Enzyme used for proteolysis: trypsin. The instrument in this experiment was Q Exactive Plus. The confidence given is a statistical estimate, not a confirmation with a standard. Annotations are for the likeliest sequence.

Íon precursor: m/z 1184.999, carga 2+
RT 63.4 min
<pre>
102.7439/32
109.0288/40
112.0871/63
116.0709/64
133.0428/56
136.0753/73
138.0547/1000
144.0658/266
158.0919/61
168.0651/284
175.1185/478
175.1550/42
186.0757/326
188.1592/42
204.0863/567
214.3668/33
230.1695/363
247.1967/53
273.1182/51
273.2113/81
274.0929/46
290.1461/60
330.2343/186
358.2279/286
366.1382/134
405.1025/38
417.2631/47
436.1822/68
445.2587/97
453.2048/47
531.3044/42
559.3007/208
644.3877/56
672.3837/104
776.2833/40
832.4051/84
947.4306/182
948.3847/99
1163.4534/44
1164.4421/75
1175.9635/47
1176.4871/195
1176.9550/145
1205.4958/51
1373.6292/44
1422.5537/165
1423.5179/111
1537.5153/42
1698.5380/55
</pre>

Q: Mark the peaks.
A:
175.1185,y1 +R
290.1461,y2 +D
453.2048,y3 +Y
948.3847,y7
1164.4421,y9 +SE
1422.5537,y11 +EE
358.2279,b1 +(tmt)-Q
445.2587,b2 +S
559.3007,b3 +N
672.3837,b4 +I
832.4051,b5 +C(cam)
947.4306,b6 +D
158.0919,y1-NH3
273.1182,y2-NH3
436.1822,y3-NH3
330.2343,a1
417.2631,a2
531.3044,a3
644.3877,a4
1175.9635,p-H2O²⁺
1176.4871,p-NH3²⁺
405.1025,int(C(cam)DE)
112.0871,immonium R-NH3
133.0428,immonium C(cam)
136.0753,immonium Y
230.1695,intact tag

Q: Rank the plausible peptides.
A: (tmt)-QSNIC(cam)DEESETC(cam)YAYDR
Probability: 0.99

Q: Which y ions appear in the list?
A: y1, y2, y3, y7, y9 and y11.

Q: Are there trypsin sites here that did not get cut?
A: No missed sites.

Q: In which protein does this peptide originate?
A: Joining chain of multimeric IgA and IgM (A0A9L0RV55), residues 304 to 320 (not unique: other genes encoding it, 8).